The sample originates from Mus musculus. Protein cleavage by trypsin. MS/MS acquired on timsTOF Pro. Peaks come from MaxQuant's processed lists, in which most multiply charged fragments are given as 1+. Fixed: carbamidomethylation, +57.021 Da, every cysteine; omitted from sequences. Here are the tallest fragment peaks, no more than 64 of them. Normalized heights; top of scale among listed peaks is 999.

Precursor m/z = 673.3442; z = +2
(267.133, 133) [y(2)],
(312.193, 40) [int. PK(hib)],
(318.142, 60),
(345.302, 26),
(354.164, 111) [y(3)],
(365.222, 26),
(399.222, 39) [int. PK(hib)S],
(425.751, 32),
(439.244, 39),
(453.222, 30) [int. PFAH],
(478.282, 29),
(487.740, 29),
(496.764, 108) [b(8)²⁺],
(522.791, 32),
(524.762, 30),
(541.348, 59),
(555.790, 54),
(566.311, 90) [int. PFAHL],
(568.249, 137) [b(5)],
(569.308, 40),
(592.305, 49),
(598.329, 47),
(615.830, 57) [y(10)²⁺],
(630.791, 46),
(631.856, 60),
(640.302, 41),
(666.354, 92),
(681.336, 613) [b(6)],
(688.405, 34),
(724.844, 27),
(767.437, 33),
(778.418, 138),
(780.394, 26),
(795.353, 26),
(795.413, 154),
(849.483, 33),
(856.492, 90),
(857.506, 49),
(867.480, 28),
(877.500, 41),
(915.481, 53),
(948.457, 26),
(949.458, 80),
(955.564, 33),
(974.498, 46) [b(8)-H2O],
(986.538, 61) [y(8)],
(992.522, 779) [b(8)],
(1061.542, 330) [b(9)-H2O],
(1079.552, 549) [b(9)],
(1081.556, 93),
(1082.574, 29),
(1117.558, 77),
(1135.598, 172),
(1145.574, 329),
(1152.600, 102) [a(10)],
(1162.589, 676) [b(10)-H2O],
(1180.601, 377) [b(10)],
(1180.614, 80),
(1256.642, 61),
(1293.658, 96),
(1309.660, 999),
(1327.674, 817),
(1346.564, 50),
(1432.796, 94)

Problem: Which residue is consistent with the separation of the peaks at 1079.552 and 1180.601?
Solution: A residue mass of 101.048, that of threonine (T), matches the observed gap of 101.049.

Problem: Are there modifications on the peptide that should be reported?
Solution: Yes, modified as follows: hydroxyisobutyrylation on K8.

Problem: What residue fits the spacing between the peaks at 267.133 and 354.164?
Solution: Spacing 87.031 -> serine (S), residue mass 87.032.

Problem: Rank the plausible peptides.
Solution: DPFAHLPK(hib)STF (0.90)